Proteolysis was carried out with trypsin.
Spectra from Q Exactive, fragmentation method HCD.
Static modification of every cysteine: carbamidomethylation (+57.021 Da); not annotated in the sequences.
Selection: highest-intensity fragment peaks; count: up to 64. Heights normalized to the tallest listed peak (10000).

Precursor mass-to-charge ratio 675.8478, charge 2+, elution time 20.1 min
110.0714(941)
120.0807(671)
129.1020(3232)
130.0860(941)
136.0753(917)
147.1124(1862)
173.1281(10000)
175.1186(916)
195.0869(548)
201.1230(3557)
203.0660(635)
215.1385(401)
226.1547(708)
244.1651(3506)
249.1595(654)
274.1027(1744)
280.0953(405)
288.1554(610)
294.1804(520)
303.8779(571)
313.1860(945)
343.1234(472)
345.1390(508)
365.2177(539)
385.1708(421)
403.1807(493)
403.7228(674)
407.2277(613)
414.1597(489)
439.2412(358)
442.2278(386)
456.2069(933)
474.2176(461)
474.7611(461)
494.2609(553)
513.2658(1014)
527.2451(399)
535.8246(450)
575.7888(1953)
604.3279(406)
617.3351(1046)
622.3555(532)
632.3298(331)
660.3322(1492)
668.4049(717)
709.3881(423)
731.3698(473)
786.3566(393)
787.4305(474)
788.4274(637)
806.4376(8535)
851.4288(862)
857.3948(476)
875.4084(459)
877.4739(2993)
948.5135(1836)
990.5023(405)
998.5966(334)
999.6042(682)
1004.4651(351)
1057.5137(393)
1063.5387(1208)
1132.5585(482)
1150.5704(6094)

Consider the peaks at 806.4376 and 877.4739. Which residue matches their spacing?
Between the peaks lies a gap of 71.0363, matching alanine (A), for which the residue mass is 71.0371.

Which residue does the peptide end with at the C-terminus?
Residue: lysine (K).

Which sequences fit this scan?
SISN(deam)AAPSKEAFK (prob. 99%)

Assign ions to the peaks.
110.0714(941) ?
120.0807(671) immonium F
129.1020(3232) y1-H2O+
130.0860(941) y1-NH3+
136.0753(917) ?
147.1124(1862) y1+
173.1281(10000) a2+
175.1186(916) ?
195.0869(548) ?
201.1230(3557) b2+
203.0660(635) int SN(deam)
215.1385(401) ?
226.1547(708) ?
244.1651(3506) ?
249.1595(654) ?
274.1027(1744) int SN(deam)A
280.0953(405) ?
288.1554(610) b3+
294.1804(520) y2+
303.8779(571) ?
313.1860(945) int PSK
343.1234(472) ?
345.1390(508) int SN(deam)AA
365.2177(539) y3+
385.1708(421) b4-H2O+
403.1807(493) b4+
403.7228(674) y7++
407.2277(613) ?
414.1597(489) ?
439.2412(358) y8++
442.2278(386) int PSKE
456.2069(933) b5-H2O+
474.2176(461) b5+
474.7611(461) y9++
494.2609(553) y4+
513.2658(1014) int PSKEA
527.2451(399) b6-H2O+
535.8246(450) ?
575.7888(1953) y11++
604.3279(406) ?
617.3351(1046) ?
622.3555(532) y5+
632.3298(331) y12++
660.3322(1492) int PSKEAF
668.4049(717) ?
709.3881(423) y6+
731.3698(473) ?
786.3566(393) ?
787.4305(474) ?
788.4274(637) y7-H2O+
806.4376(8535) y7+
851.4288(862) ?
857.3948(476) ?
875.4084(459) ?
877.4739(2993) y8+
948.5135(1836) y9+
990.5023(405) ?
998.5966(334) ?
999.6042(682) ?
1004.4651(351) ?
1057.5137(393) b11+
1063.5387(1208) y10+
1132.5585(482) y11-H2O+
1150.5704(6094) y11+

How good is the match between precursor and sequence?
The computed m/z is 675.8486; the error is therefore -1.2 ppm.

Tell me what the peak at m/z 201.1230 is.
Ion b2+ is the peak at m/z 201.1230: the first 2 residues (SI), charge 1+.

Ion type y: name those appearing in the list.
y1, y2, y3, y4, y5, y6, y7, y8, y9, y10, y11 and y12.

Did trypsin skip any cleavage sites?
The number of missed sites is 1: after K9.